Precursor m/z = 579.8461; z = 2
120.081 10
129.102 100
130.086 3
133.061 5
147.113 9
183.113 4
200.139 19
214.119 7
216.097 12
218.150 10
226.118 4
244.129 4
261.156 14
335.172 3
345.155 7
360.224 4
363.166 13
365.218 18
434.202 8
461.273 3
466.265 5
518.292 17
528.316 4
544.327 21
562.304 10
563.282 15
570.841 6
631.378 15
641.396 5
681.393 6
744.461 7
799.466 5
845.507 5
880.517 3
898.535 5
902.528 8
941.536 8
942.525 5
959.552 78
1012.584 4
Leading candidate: AKGGTILGTVNK
Assignment confidence: 99%
Molecular formula: C50H91N15O16
Theoretical neutral mass: 1157.6768 Da
Share of listed intensity explained: 78%
Source protein: ATP-dependent 6-phosphofructokinase (pfkA, B2UL30)
Protein positions: 65-76
Taxon: Akkermansia muciniphila
Precursor neutral mass: 1157.678 Da
Residues the ladder does not order: none
Identified fragments:
| m/z | ion |
|---|---|
| 147.113 | y1 |
| 261.156 | y2 |
| 360.224 | y3 |
| 461.273 | y4 |
| 518.292 | y5 |
| 631.378 | y6 |
| 744.461 | y7 |
| 845.507 | y8 |
| 902.528 | y9 |
| 959.552 | y10 |
| 544.327 | y11 2+ |
| 200.139 | b2 |
| 528.316 | b6 |
| 641.396 | b7 |
| 799.466 | b9 |
| 898.535 | b10 |
| 1012.584 | b11 |
| 129.102 | y1-H2O |
| 130.086 | y1-NH3 |
| 244.129 | y2-NH3 |
| 941.536 | y10-H2O |
| 942.525 | y10-NH3 |
| 183.113 | b2-NH3 |
| 681.393 | b8-NH3 |
| 880.517 | b10-H2O |
| 570.841 | precursor-H2O 2+ |
| 214.119 | internal VN |
| 216.097 | internal GGT |

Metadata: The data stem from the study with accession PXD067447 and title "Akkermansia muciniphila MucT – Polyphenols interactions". The sample was taken from Akkermansia muciniphila ATCC BAA-835. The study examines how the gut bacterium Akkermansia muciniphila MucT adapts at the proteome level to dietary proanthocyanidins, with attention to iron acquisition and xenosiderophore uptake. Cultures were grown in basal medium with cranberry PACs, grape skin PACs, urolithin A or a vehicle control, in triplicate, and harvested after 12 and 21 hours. Sample details: strain: MucT (ATCC BAA-835); material: cells; medium: basal medium; treatment: vehicle control; time: 21 h. Peptides were generated by digestion with trypsin. Fragmentation was carried out by HCD, with Orbitrap Exploris 480 as the instrument.